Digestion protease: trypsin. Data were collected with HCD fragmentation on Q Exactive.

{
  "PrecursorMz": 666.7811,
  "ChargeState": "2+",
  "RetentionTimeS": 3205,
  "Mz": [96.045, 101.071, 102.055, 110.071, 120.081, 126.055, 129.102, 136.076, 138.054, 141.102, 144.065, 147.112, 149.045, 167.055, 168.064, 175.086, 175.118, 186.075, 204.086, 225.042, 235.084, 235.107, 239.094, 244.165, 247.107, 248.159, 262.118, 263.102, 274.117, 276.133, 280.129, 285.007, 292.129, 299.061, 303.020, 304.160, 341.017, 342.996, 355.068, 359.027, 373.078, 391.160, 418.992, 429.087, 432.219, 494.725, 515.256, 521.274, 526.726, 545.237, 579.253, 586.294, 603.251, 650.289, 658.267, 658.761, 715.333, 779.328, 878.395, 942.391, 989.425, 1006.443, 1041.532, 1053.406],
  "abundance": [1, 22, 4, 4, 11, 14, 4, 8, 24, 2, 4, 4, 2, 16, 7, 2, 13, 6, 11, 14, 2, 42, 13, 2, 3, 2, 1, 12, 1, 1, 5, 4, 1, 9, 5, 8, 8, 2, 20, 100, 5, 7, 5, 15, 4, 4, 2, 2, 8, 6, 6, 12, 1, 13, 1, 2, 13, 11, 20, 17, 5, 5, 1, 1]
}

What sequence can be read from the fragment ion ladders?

In neutral form, the 2+ precursor at m/z 666.7811 has a mass of 1331.548 Da.

y ladder as read from the C-terminus, with water plus a proton (19.018) as the base:
y1 175.118: +156.100 = R
y2 304.160: +129.042 = E
y3 432.219: +128.059 = Q
y4 579.253: +147.034 = M(+15.99)
y5 650.289: +71.036 = A
y6 779.328: +129.039 = E
y7 942.391: +163.063 = Y
Mass difference, last y ion to MH+: 390.16 = a gap (residues unknown)

b fragments, read from the N-terminus, starting with one proton (1.007):
b2 263.102: +262.095 = a gap that may be C(+45.99) + L/I, or D + F, or M + M (this step gives no order)
b3 391.160: +128.058 = Q

From these steps alone: [gap 262.095]QYEAM[+15.9949]QER.

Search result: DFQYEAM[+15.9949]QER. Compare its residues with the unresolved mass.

Gap 262.095 -> DF (262.095)
Calculated mass 1331.545 Da; observed 1331.548 Da.

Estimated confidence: confident, 99%
Peak annotations: Q immonium 101.07 | E immonium 102.06 | F immonium 120.08 | Y immonium 136.08 | y1 175.12 | a2 235.11 | b2 263.10 | y2 304.16 | b3 391.16 | y3 432.22 | y4-CH4SO 515.26 | y8-H2O 2+ 526.73 | y4 579.25 | y5-CH4SO 586.29 | y5 650.29 | p-NH3 2+ 658.27 | y6-CH4SO 715.33 | y6 779.33 | y7-CH4SO 878.40 | y7 942.39